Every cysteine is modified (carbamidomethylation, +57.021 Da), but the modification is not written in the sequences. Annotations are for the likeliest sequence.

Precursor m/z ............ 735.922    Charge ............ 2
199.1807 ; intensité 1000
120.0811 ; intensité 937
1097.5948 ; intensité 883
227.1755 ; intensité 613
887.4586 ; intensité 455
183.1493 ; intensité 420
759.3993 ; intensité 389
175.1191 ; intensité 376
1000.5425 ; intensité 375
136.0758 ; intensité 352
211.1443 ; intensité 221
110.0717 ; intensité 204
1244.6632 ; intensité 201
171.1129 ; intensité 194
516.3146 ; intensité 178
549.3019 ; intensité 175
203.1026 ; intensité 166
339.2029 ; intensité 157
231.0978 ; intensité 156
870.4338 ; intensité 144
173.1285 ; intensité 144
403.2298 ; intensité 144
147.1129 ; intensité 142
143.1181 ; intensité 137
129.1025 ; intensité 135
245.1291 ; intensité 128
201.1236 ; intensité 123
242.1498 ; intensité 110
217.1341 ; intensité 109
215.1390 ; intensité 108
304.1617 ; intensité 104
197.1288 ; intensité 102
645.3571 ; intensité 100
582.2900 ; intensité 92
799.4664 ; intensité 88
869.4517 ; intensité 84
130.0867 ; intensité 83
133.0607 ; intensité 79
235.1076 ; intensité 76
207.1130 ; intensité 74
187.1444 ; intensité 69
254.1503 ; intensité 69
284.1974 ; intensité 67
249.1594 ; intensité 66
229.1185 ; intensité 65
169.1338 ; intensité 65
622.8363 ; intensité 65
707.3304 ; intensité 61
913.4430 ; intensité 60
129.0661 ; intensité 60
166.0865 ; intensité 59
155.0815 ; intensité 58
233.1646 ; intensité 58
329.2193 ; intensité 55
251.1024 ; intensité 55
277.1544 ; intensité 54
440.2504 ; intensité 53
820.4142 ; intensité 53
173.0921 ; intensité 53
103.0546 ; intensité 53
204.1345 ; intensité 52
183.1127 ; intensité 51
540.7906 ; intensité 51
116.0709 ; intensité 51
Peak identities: 175.12 -> y1, 304.16 -> y2, 403.23 -> y3, 516.31 -> y4, 645.36 -> y5, 759.40 -> y6, 887.46 -> y7, 1000.54 -> y8, 1097.59 -> y9, 549.30 -> y9++, 1244.66 -> y10, 622.84 -> y10++, 227.18 -> b2, 869.45 -> y7-H2O, 870.43 -> y7-NH3, 540.79 -> y9-NH3++, 199.18 -> a2, 183.15 -> int(PL-CO), 201.12 -> int(VE-CO), 211.14 -> int(PL), 217.13 -> int(FP-CO), 229.12 -> int(VE), 242.15 -> int(LQ), 245.13 -> int(FP), 339.20 -> int(PLQ), 582.29 -> int(PLQNE), 120.08 -> F immonium
Matches:
#1 LIFPLQNEIVER - confident
Calculated monoisotopic mass: 1469.8242 Da
Cleavages seen: 10 of 11
Species: Staphylococcus aureus
Order not shown by the fragments: none

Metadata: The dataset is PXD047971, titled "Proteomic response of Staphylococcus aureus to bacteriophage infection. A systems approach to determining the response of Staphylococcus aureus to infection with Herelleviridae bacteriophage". This sample is of Staphylococcus aureus origin. Conditions of this sample: strain: SA191REV (sequence type 239); material: cells; medium: LB. Proteins were cut into peptides with trypsin. What were the spectra measured on? Q Exactive HF.